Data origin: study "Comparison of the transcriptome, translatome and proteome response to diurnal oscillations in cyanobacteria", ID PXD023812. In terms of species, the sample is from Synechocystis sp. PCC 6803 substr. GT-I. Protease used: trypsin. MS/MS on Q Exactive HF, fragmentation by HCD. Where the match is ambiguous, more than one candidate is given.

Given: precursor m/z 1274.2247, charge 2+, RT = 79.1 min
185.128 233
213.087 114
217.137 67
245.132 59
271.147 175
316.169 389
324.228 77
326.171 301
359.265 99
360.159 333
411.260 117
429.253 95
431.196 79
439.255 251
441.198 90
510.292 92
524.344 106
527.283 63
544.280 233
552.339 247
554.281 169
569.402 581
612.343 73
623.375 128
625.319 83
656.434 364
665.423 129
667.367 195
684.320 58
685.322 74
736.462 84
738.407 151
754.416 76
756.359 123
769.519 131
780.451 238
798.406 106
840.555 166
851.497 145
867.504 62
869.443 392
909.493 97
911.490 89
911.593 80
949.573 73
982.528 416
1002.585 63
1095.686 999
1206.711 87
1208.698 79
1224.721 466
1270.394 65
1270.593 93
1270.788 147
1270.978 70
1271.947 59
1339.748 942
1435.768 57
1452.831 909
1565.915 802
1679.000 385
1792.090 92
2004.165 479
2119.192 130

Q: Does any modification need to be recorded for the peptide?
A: None.

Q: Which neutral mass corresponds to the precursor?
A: Multiplying (m/z − 1.00728) by 2 gives a neutral mass of 2546.435 Da.

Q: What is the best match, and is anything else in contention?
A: ALMLDPDLLLLDEPSAALSPILVK
Conf.: near certain, 99%

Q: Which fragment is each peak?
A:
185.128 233 b2+
213.087 114 int DP
217.137 67 int LM-CO
245.132 59 int LM
271.147 175 ?
316.169 389 b3+
324.228 77 int PIL
326.171 301 int LDP
359.265 99 y3+
360.159 333 int MLD
411.260 117 int LSPI
429.253 95 b4+
431.196 79 ?
439.255 251 int PDLL
441.198 90 int LDPD
510.292 92 ?
524.344 106 ?
527.283 63 int PSAALS
544.280 233 b5+
552.339 247 int PDLLL
554.281 169 ?
569.402 581 y5+
612.343 73 ?
623.375 128 ?
625.319 83 ?
656.434 364 y6+
665.423 129 int PDLLLL
667.367 195 ?
684.320 58 ?
685.322 74 ?
736.462 84 ?
738.407 151 ?
754.416 76 ?
756.359 123 b7+
769.519 131 y7+
780.451 238 ?
798.406 106 ?
840.555 166 y8+
851.497 145 ?
867.504 62 ?
869.443 392 b8+
909.493 97 ?
911.490 89 ?
911.593 80 y9+
949.573 73 ?
982.528 416 b9+
1002.585 63 y19++
1095.686 999 y11+
1206.711 87 y12-H2O+
1208.698 79 b11+
1224.721 466 y12+
1270.394 65 ?
1270.593 93 ?
1270.788 147 ?
1270.978 70 ?
1271.947 59 ?
1339.748 942 y13+
1435.768 57 ?
1452.831 909 y14+
1565.915 802 y15+
1679.000 385 y16+
1792.090 92 y17+
2004.165 479 y19+
2119.192 130 y20+

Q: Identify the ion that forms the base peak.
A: m/z 1095.686 is due to y11+, that is, the last 11 residues (PSAALSPILVK), charge 1+.

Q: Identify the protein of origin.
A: High-affinity branched-chain amino acid transport ATP-binding protein BraG (livF, P73650), residues 150 to 173.